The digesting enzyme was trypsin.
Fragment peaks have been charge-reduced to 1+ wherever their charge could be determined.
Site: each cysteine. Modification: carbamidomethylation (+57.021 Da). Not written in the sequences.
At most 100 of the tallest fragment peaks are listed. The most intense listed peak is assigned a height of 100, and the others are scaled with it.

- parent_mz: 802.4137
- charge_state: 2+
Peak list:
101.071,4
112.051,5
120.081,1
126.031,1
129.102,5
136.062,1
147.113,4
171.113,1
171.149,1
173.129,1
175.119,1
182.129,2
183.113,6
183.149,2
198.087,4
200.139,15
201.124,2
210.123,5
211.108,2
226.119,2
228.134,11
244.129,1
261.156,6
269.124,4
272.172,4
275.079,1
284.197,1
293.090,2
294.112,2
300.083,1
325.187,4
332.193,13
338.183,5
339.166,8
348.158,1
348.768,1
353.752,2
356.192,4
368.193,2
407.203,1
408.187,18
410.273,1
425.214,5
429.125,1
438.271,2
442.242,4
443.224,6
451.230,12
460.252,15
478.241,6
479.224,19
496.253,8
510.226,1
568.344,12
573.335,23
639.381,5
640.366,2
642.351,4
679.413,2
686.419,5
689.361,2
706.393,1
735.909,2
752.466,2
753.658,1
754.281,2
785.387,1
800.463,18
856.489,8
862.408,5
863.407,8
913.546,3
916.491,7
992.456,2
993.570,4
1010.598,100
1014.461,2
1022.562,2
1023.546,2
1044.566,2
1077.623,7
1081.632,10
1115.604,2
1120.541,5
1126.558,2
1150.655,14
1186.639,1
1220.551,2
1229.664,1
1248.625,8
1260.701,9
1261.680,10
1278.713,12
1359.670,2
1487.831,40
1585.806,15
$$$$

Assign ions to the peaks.
147.11 y1; 261.16 y2; 332.19 y3; 460.25 y4; 573.34 y5; 686.42 y6; 800.46 y7; 913.55 y8; 1010.60 y9; 1081.63 y10; 1248.63 y11; 228.13 b2; 356.19 b3; 129.10 y1-H2O; 244.13 y2-NH3; 442.24 y4-H2O; 443.22 y4-NH3; 993.57 y9-NH3; 1150.66 y11-H3PO4; 1278.71 y12-H3PO4; 1359.67 y12-NH3; 210.12 b2-H2O; 211.11 b2-NH3; 338.18 b3-H2O; 339.17 b3-NH3; 425.21 b4-H3PO4; 496.25 b5-H3PO4; 706.39 b7-H3PO4; 1014.46 b9-NH3; 1126.56 b10-H2O; 101.07 a1; 200.14 a2; 325.19 internal-PIN; 438.27 internal-PINI; 679.41 internal-PINILQ

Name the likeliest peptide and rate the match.
1) QVQS[Phospho]APINILQANK (confidence 0.99)

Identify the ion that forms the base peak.
At m/z 1010.598: y9, corresponding to the last 9 residues (PINILQANK), charge 1+.